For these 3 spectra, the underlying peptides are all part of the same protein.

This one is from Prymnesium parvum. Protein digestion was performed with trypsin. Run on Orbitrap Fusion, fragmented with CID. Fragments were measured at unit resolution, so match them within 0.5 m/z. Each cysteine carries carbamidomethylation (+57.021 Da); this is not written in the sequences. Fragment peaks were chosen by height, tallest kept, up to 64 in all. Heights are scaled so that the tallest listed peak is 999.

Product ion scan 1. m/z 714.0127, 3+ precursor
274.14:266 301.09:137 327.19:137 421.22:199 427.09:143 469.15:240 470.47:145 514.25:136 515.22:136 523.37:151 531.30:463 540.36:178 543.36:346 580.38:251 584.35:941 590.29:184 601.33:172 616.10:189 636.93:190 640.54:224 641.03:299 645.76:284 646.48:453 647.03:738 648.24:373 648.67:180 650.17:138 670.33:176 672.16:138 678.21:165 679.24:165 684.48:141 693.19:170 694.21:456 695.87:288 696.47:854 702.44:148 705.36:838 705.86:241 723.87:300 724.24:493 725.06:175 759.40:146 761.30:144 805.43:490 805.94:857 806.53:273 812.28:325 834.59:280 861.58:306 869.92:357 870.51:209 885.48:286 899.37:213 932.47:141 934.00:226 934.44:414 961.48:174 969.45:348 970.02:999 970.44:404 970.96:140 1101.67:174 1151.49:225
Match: AMAEQYGVPVILHTDHCAK
Certainty: high
Peaks accounted for:
- y4, 515.22
- y11^2, 645.76
- y13^2, 724.24
- y14^2, 805.43
- y15^2, 869.92
- y16^2, 934.44
- y17^2, 969.45
- y17^3, 647.03
- b3, 274.14
- b5, 531.30
- b6, 694.21
- b13^2, 705.36
- b5-17, 514.25
- b13-18^2, 696.47
- b12^2 or y11-18^2, 636.93

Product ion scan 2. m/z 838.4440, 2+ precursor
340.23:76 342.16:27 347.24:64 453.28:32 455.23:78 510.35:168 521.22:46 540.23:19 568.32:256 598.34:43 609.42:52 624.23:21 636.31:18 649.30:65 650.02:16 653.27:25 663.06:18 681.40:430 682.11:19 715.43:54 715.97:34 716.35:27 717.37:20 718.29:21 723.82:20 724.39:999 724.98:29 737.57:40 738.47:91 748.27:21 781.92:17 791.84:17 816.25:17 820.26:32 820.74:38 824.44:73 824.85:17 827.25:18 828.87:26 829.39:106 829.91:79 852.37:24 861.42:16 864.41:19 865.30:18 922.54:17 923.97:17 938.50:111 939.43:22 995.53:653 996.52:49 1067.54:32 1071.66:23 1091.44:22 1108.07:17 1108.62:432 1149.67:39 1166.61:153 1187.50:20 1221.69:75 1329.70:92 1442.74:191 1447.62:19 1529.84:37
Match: LDPEILGNSQVYISK
Certainty: high
Peaks accounted for:
- y3, 347.24
- y4, 510.35
- y5, 609.42
- y6, 737.57
- y8, 938.50
- y9, 995.53
- y10, 1108.62
- y11, 1221.69
- y13^2, 724.39
- b4, 455.23
- b5, 568.32
- b6, 681.40
- b7, 738.47
- b8, 852.37
- b10, 1067.54
- b11, 1166.61
- b12, 1329.70
- b13, 1442.74
- b14, 1529.84
- y13-18^2, 715.43
- b11-17, 1149.67
- p-18^2, 829.39
- y9 iso1, 996.52

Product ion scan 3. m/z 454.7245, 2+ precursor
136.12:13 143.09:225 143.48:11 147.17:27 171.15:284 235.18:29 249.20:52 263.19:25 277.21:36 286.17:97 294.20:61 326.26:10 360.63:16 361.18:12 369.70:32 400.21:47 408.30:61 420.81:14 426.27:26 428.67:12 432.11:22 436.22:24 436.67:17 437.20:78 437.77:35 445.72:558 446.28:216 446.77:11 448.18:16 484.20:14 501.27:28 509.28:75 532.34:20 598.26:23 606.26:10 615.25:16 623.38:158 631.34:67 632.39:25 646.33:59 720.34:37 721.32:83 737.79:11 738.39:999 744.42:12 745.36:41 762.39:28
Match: GLDNTNFK
Certainty: high
Peaks accounted for:
- y1, 147.17
- y2, 294.20
- y3, 408.30
- y4, 509.28
- y5, 623.38
- y6, 738.39
- y6^2, 369.70
- y7^2, 426.27
- b2, 171.15
- b3, 286.17
- b4, 400.21
- b5, 501.27
- b7, 762.39
- y2-17, 277.21
- y6-18, 720.34
- y6-17, 721.32
- b6-17, 598.26
- b7-17, 745.36
- a2, 143.09
- p-18^2, 445.72

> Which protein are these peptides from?
fructose-bisphosphate aldolase (AB1Y20_009884, A0AB34K6M5).

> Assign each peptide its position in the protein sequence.
GLDNTNFK (129-136), AMAEQYGVPVILHTDHCAK (151-169), LDPEILGNSQVYISK (292-306).

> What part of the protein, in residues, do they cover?
42 of 444 residues (9%).